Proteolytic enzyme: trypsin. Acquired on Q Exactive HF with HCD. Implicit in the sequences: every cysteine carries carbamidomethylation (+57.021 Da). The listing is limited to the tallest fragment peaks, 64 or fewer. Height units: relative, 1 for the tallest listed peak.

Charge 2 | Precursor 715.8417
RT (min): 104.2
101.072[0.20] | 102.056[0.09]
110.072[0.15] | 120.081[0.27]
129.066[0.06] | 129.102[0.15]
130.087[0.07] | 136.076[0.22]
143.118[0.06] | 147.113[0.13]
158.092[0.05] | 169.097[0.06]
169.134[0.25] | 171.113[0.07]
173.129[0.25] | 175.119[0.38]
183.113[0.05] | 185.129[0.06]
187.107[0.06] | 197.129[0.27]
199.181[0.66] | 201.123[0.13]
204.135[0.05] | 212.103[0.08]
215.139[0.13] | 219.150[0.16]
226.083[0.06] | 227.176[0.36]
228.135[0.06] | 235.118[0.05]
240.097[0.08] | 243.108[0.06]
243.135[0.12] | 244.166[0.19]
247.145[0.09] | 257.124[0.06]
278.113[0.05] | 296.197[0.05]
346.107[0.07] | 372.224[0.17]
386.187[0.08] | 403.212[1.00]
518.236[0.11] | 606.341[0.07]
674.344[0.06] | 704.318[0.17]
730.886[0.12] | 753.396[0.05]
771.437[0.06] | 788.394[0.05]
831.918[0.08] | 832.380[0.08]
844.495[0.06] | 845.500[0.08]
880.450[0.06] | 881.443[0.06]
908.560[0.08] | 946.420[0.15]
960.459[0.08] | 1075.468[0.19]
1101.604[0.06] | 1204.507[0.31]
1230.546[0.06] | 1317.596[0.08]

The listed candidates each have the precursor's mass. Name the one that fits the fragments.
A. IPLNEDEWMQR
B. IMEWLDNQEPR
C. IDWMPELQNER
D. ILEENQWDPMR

D - ILEENQWDPMR. The matched b and y ions number 2 for A, 2 for B, 3 for C and 10 for D.

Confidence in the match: almost certain
What each peak is: 175.119 = y1, 403.212 = y3, 518.236 = y4, 704.318 = y5, 832.380 = y6, 946.420 = y7, 1075.468 = y8, 1204.507 = y9, 1317.596 = y10, 227.176 = b2, 158.092 = y1-17, 386.187 = y3-17, 199.181 = a2, 215.139 = LE-28 internal, 243.108 = NQ internal, 243.135 = LE internal, 101.072 = imm Q, 102.056 = imm E